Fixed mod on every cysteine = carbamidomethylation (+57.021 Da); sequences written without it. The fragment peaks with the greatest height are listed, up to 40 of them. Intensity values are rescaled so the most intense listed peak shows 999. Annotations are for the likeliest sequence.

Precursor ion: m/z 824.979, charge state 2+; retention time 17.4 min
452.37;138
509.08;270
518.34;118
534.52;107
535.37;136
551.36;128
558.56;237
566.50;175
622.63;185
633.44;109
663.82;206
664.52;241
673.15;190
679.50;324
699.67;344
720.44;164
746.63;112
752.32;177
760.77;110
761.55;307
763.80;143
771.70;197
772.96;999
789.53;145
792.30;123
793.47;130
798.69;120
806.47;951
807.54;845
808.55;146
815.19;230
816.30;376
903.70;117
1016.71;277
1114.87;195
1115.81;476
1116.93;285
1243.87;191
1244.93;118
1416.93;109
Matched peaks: 534.52 -> y5; 633.44 -> y6 +V; 746.63 -> y7 +L; 1114.87 -> y11; 535.37 -> b5; 903.70 -> b9; 452.37 -> b9++; 1016.71 -> b10 +L; 1115.81 -> b11 +V; 1243.87 -> b12 +Q; 622.63 -> b12++; 673.15 -> b13++ +T; 752.32 -> b15++ +AS; 518.34 -> b5-NH3; 816.30 -> parent-H2O++; 1116.93 -> b11 iso1; 1244.93 -> b12 iso1
Top hit: GIHARPATVLVQTASK
How sure: 85%
Could also be: none in contention
Mods: none
Calculated mass: 1647.9420 Da
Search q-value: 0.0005
From protein: Phosphocarrier protein HPr (ptsH, P08877)
Position in protein: 13-28
Taxon: Bacillus subtilis
Cleavage: one end was not made by the enzyme

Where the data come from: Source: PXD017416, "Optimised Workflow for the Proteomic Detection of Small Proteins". Derived from Bacillus subtilis subsp. subtilis str. 168. Recorded for this sample: strain: 168 trp+; material: cells (intracellular proteins); extract: Lys-C digest; method: LTQ Orbitrap Elite, CID. Method used for fragmentation: CID. Fragment tolerance: 0.5 m/z.